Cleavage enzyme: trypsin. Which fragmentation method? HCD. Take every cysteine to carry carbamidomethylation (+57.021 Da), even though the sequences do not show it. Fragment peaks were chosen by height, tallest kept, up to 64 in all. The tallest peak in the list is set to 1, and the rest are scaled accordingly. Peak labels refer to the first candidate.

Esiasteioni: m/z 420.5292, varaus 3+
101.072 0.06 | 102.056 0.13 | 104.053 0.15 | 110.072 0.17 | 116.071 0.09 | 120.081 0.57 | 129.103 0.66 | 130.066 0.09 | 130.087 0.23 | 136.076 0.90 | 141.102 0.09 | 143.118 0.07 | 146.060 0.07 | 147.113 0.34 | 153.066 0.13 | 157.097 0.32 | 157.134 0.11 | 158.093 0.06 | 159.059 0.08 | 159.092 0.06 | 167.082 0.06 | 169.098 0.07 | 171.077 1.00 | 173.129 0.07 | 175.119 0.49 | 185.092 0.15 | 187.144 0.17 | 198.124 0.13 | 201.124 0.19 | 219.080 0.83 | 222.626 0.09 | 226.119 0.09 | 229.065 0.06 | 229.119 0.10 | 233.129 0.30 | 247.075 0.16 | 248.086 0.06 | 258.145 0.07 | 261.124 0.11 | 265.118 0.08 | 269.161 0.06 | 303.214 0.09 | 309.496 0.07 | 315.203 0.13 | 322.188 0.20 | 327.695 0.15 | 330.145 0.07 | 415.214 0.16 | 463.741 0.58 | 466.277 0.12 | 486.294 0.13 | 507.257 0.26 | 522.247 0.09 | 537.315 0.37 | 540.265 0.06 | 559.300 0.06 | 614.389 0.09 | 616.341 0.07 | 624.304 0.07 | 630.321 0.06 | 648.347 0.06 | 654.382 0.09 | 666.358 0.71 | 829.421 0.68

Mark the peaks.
{"y1 +R": 175.119, "y2 +K": 303.214, "y3 +Y": 466.277, "y4 +A": 537.315, "y4^2": 269.161, "y5 +E": 666.358, "y6 +Y": 829.421, "y6^2": 415.214, "y7^2 +P": 463.741, "y7^3": 309.496, "y8^2 +S": 507.257, "b2 +DM": 247.075, "y1-NH3": 158.093, "y5-H2O": 648.347, "b2-H2O": 229.065, "a2": 219.080, "internal-SP-CO": 157.097, "internal-SP-H2O": 167.082, "internal-SP": 185.092, "internal-PY-CO": 233.129, "internal-PY": 261.124, "immonium E": 102.056, "immonium M": 104.053, "immonium Y": 136.076}

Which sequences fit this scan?
DMSPYEAYKR (0.99)